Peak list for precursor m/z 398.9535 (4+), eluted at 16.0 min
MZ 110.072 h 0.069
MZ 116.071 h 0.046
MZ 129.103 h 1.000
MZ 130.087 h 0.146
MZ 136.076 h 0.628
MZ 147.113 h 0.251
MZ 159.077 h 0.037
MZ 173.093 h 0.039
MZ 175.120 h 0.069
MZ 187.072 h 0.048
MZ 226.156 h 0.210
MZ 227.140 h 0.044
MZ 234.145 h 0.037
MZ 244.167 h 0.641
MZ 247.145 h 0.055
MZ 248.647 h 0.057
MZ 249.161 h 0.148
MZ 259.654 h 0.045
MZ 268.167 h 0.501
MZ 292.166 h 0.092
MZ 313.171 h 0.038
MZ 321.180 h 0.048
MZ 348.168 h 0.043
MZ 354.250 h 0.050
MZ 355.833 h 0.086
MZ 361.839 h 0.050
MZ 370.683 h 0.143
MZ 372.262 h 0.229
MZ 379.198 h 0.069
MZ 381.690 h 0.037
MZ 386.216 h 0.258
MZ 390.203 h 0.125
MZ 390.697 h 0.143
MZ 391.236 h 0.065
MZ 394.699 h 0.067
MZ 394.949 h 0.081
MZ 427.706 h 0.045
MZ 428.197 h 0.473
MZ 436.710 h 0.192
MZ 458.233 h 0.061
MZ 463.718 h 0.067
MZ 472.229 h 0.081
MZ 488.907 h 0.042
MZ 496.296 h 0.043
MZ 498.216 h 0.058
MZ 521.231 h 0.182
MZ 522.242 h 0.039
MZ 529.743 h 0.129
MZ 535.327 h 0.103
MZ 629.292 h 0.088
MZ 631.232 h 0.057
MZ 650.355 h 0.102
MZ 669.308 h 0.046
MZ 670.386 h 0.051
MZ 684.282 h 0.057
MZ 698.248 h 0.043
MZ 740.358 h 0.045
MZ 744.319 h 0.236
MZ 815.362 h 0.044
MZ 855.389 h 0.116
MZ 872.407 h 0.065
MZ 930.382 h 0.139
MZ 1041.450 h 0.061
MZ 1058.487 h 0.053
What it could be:
1) LRDEDDADYKPKK | 60%
2) LRDEDDADKYPKK | 25%
3) LRDEDDADYKKPK | 10%
Annotated peaks (first sequence): 129.103 -> y1-H2O; 130.087 -> y1-NH3; 136.076 -> imm Y; 147.113 -> y1; 354.250 -> y3-H2O; 370.683 -> y12++++; 372.262 -> y3; 394.699 -> parent-NH3++++; 394.949 -> parent-NH3++++ isotope; 629.292 -> b5; 740.358 -> y12++; 744.319 -> b6; 815.362 -> b7; 930.382 -> b8

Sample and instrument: The sample was sourced from Mus musculus. Recorded for this sample: strain: B16F10; material: cells; genotype: stable expression of TurboID-MFN2; extract: streptavidin pull-down of biotinylated proteins. The digest was prepared with trypsin. Instrument: Q Exactive; fragmentation: HCD.